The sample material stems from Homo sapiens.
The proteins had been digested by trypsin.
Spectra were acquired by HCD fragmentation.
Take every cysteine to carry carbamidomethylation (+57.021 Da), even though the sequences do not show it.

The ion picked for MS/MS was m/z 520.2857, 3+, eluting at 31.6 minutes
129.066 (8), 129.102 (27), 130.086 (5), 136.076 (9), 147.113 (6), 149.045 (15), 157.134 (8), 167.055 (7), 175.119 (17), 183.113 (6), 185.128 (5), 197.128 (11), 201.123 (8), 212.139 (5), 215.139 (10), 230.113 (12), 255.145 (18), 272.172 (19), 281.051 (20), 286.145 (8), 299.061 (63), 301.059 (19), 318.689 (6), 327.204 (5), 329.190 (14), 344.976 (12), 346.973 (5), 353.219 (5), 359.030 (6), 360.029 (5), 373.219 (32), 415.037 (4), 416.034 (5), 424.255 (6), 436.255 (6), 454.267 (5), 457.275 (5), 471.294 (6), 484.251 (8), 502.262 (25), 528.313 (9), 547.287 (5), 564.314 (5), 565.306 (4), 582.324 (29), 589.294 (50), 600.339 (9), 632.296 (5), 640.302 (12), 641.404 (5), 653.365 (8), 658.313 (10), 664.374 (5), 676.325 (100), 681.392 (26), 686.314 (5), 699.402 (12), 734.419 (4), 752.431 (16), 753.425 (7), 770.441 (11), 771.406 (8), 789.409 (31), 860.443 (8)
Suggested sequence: ELKTQVALSSETPR (0.99)
Error: -0.6 ppm
Share of listed intensity explained: 60%
Bond coverage: 9 of 13
Measured neutral mass: 1557.835 Da
Residues whose order the peaks leave open: E1-Q5
What each peak is: 157.134 internal-AL-CO, 175.119 y1, 183.113 internal-LS-H2O, 185.128 internal-AL, 201.123 internal-LS, 215.139 a2, 230.113 internal-TQ, 255.145 y2-NH3, 272.172 y2, 286.145 y5-H2O²⁺, 353.219 b3-H2O, 373.219 y3, 454.267 b4-H2O, 457.275 internal-KTQV, 471.294 internal-LKTQ, 484.251 y4-H2O, 502.262 y4, 582.324 b5-H2O, 589.294 y5, 600.339 b5, 658.313 y6-H2O, 676.325 y6, 681.392 b6-H2O, 699.402 b6, 752.431 b7-H2O, 770.441 b7, 771.406 y7-H2O, 789.409 y7, 860.443 y8